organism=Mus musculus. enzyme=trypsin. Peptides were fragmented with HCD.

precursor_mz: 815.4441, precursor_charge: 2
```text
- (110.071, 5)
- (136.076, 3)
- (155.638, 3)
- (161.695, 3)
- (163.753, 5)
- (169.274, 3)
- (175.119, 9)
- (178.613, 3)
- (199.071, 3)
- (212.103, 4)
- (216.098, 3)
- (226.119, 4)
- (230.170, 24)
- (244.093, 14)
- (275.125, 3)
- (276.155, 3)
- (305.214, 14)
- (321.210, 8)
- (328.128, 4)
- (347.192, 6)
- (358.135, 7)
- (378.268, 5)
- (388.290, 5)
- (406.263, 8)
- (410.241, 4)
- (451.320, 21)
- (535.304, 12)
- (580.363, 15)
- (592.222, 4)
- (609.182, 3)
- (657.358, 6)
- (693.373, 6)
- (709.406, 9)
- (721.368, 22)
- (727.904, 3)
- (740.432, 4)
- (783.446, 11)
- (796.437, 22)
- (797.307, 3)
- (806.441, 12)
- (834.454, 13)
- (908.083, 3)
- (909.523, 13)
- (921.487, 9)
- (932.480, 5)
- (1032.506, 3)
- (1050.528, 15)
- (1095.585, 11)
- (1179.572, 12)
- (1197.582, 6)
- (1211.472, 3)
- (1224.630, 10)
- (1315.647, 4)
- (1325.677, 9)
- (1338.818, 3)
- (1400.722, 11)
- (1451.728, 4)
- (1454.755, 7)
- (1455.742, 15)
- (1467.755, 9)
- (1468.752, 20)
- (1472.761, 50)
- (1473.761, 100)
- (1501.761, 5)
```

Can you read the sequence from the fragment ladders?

The neutral mass of the precursor (m/z 815.4441, 2+) is 1628.874 Da.

y series, C-terminal residue first, counted from water plus a proton (19.018):
y1 451.320: +432.302 = K(+304.21)
y2 580.363: +129.043 = E
y3 709.406: +129.043 = E
y4 796.437: +87.031 = S
y5 909.523: +113.086 = L/I
y? 1095.585: +186.062 = a gap that may be W, or A + D, or E + G (this step gives no order)
y? 1224.630: +129.045 = E
Subtracting the last y ion from MH+: 405.25 = T with the terminal +304.21

Start at 1.007 (a proton) and follow the b series from the N-terminus:
b1 406.263: +405.256 = T with the terminal +304.21
b2 535.304: +129.041 = E
b? 721.368: +186.064 = a gap that may be W, or A + D, or E + G (this step gives no order)
b? 834.454: +113.086 = L/I
b? 921.487: +87.033 = S
b? 1050.528: +129.041 = E
b? 1179.572: +129.044 = E
MH+ - H2O - last b ion: 432.30 = K(+304.21)

From these steps alone: [TMTpro]-TE<186.064>LSEEK[TMTpro]. L stands for leucine or isoleucine, which have the same mass.

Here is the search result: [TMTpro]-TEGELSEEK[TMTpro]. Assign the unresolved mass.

186.064: GE, 186.064 by calculation
Total: 1628.875 Da calculated, 1628.874 Da from the precursor.

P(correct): 99%
Annotated peaks:
  721.37 b4
  796.44 y4
  451.32 y1
  580.36 y2
  1050.53 b7
  305.21 whole tag
  909.52 y5
  834.45 b5
  535.30 b2
  806.44 precursor-H2O^2
  1179.57 b8
  1095.59 y7
  1224.63 y8
  921.49 b6
  709.41 y3
  406.26 b1
  693.37 a4
  378.27 a1